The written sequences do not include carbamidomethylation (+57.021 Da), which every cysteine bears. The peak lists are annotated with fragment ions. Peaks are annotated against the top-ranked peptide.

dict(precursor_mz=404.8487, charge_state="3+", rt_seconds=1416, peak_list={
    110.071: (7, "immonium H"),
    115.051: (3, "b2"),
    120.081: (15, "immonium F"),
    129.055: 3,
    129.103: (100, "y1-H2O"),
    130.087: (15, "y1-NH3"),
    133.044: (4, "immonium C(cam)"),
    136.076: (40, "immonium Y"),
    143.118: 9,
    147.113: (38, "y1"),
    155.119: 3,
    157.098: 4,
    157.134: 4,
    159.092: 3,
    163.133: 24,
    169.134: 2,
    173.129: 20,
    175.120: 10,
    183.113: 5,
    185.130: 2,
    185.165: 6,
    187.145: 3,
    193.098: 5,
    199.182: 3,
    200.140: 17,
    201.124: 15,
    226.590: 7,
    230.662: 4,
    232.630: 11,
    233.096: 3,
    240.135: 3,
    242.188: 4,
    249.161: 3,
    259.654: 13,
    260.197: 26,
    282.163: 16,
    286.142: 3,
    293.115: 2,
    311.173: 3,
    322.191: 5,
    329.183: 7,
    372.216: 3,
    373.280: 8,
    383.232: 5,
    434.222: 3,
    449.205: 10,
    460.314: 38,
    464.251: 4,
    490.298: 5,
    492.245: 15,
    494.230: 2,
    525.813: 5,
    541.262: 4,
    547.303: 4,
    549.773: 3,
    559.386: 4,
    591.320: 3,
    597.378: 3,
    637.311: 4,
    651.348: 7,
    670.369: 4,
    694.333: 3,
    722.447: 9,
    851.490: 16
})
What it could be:
1. GGYCNFMHVK, tentative

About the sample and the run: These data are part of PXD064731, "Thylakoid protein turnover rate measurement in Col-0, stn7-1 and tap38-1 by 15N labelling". The sample material stems from Arabidopsis thaliana. Recorded for this sample: strain: Col-0; genotype: wild type; treatment: 15N metabolic labelling. Digestion: trypsin. Tandem mass spectra were obtained on Orbitrap Exploris 240 by means of HCD fragmentation.